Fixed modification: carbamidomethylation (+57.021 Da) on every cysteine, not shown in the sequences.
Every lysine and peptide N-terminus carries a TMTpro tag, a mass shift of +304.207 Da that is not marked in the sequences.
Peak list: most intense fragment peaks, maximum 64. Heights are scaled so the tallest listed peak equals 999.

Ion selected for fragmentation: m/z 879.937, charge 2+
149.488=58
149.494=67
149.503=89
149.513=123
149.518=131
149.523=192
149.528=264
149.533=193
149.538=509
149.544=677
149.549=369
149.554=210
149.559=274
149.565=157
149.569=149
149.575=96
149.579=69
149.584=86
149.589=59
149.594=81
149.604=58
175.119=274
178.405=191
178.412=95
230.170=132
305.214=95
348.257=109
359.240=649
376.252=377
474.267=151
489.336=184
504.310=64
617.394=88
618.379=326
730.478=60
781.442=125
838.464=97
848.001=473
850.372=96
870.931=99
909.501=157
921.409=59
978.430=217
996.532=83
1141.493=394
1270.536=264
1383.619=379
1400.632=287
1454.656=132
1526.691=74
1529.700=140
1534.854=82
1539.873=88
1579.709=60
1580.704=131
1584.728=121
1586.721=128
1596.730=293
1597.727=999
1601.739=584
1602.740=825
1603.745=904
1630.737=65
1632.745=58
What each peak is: 175.119: y1, 305.214: whole tag, 348.257: a1, 359.240: y3, 376.252: b1, 474.267: y4, 489.336: b2, 618.379: b3, 781.442: b4, 838.464: b5, 850.372: y7, 870.931: prec-H2O(2+), 909.501: b6, 921.409: y8, 978.430: y9, 996.532: b7, 1141.493: y10, 1270.536: y11, 1383.619: y12, 1400.632: b10
Possible peptides:
1) ALEYGASCEDIAR [secure]
Modifications: only the fixed ones; Formula: C68[13C]7H120N18[15N]2O26S; Theoretical neutral mass: 1757.8579 Da; Species: Homo sapiens; Precursor neutral mass: 1757.859 Da; Specificity: one end was not made by the enzyme; Stretches of unproven order: C8-E9, I11-A12

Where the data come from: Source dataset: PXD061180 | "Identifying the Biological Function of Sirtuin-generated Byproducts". Sample species: Homo sapiens. For digestion, trypsin was used. Setup: Orbitrap Fusion Lumos, HCD.